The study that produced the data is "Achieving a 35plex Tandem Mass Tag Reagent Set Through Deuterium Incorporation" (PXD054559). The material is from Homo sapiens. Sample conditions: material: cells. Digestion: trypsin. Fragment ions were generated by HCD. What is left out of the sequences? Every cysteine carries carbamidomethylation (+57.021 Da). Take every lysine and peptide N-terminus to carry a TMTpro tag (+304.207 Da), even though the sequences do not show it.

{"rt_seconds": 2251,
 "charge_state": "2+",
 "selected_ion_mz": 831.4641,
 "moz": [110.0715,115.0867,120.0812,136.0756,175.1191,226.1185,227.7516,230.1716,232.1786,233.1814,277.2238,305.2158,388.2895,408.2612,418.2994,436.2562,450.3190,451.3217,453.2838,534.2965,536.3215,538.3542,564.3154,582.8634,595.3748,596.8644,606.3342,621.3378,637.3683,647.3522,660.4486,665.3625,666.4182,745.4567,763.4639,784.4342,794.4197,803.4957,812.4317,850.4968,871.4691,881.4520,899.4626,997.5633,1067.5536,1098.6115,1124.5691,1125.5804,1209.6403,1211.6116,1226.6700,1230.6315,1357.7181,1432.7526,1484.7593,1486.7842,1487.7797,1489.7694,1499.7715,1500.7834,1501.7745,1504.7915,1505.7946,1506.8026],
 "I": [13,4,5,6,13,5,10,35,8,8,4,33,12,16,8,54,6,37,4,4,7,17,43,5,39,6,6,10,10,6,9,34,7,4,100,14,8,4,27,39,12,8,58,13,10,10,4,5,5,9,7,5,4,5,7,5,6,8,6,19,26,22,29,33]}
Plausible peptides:
  MQTFSPAGSK - 0.99
Modified residues: only the fixed ones | Monoisotopic mass: 1660.9104 Da | Error: +2.0 ppm | Matched intensity: 65% | Bond coverage: 9 of 9 | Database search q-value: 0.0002 | From protein: Laminin subunit alpha-5 (LAMA5, O15230) | Protein positions: 2472-2481 | Organism: Homo sapiens
Fragment assignments: 120.0812 -> imm F, 226.1185 -> internal PAG, 305.2158 -> whole tag, 408.2612 -> a(1), 436.2562 -> b(1), 451.3217 -> y(1), 536.3215 -> a(2), 538.3542 -> y(2), 564.3154 -> b(2), 595.3748 -> y(3), 637.3683 -> a(3), 647.3522 -> b(3)-H2O, 665.3625 -> b(3), 666.4182 -> y(4), 745.4567 -> y(5)-H2O, 763.4639 -> y(5), 784.4342 -> a(4), 794.4197 -> b(4)-H2O, 812.4317 -> b(4), 850.4968 -> y(6), 871.4691 -> a(5), 881.4520 -> b(5)-H2O, 899.4626 -> b(5), 997.5633 -> y(7), 1067.5536 -> b(7), 1098.6115 -> y(8), 1124.5691 -> b(8), 1125.5804 -> b(8) isotope, 1209.6403 -> y(9)-NH3, 1211.6116 -> b(9), 1226.6700 -> y(9)